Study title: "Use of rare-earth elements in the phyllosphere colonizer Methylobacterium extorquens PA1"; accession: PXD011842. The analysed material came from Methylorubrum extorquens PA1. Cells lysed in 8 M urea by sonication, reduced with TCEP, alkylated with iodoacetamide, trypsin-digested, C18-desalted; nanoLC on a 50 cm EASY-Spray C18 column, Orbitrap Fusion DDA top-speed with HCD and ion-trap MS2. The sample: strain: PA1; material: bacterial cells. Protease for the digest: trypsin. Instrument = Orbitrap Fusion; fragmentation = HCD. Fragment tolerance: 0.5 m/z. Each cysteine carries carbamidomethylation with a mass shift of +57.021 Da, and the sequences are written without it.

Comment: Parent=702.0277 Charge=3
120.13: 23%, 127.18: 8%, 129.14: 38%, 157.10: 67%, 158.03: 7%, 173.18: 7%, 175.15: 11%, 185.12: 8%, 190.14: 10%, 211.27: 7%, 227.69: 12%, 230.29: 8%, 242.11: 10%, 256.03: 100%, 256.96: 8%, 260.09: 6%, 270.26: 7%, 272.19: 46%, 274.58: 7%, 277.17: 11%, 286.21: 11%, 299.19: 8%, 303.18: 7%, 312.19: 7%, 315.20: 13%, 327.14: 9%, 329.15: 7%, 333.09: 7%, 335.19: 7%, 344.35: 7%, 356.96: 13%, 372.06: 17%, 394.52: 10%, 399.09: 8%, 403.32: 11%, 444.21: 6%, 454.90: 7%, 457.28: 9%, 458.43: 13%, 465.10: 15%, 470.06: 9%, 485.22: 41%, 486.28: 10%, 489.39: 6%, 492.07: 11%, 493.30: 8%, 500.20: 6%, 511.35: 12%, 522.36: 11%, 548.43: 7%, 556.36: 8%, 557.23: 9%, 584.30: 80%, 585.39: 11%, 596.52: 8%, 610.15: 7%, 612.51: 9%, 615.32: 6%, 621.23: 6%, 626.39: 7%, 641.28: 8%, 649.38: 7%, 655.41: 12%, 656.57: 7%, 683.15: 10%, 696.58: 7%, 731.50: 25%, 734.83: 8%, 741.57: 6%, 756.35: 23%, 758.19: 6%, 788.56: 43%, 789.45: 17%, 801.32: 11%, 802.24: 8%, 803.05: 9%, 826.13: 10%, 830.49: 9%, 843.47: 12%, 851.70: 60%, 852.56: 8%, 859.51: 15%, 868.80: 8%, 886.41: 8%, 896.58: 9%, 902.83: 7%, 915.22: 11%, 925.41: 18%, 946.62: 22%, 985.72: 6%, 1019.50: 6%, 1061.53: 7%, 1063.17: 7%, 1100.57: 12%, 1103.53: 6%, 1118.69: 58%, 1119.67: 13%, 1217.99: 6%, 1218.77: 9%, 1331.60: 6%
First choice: [Carbamyl]-LVFPGGCLVGDSAGFVNVPR
Confidence in the match: 0.90
Calculated monoisotopic mass: 2103.0571 Da | Error: +2.0 ppm | Cleavages seen: 15 of 19 | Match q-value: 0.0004 | Order not fixed by the main ion series: G6-V9, N17-V18
Annotation: immonium F = 120.13, a1+ = 129.14, b1+ = 157.10, y1+ = 175.15, b2+ = 256.03, y2+ = 272.19, b3+ = 403.32, y4+ = 485.22, y4+ 13C = 486.28, b4+ = 500.20, b10++ or y10-H2O++ = 522.36, b5+ = 557.23, y5+ = 584.30, y5+ 13C = 585.39, y6+ = 731.50, b7-H2O+ = 756.35, y7+ = 788.56, y7+ 13C = 789.45, y16++ = 803.05, y17++ = 851.70, y8+ = 859.51, y18++ = 925.41, y9+ = 946.62, y10+ = 1061.53, y11+ = 1118.69, y11+ 13C = 1119.67